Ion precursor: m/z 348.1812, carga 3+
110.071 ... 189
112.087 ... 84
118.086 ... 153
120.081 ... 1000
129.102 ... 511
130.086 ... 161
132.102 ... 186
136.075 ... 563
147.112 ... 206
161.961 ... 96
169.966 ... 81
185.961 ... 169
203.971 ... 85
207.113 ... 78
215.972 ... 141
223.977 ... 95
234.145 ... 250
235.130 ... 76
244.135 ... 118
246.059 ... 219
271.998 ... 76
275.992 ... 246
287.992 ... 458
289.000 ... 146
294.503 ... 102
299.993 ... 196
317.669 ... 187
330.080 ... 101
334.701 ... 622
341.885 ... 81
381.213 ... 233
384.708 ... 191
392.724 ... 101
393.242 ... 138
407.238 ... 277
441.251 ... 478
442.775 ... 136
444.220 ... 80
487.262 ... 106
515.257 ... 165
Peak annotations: 147.112 y1 +K | 234.145 y2 +S | 381.213 y3 +F | 444.220 b4 | 515.257 b5 +A | 129.102 y1-H2O | 130.086 y1-NH3 | 487.262 a5 | 112.087 immonium R-NH3 | 120.081 immonium F
Call: GTREAFFSK - 99%
Molecular formula: C47H71N13O14; Calculated mass: 1041.5243 Da; Mass error: -2.5 ppm; Backbone bonds with an ion: 5 of 8; Protein: Lethal(3)malignant brain tumor-like protein 2 (L3MBTL2, Q969R5); Protein positions: 97-105; Measured neutral mass: 1041.522 Da

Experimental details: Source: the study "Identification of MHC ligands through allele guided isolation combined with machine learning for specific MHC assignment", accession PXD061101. Sample: Homo sapiens. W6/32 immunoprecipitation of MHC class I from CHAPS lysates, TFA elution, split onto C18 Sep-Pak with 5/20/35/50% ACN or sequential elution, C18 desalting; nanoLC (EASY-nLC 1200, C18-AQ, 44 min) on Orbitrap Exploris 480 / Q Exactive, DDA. Recorded for this sample: strain: LP-1; material: cell line MHC class I immunopeptides; extract: 20% acetonitrile C18 elution. Undigested sample; no protease applied. Fragmentation = HCD.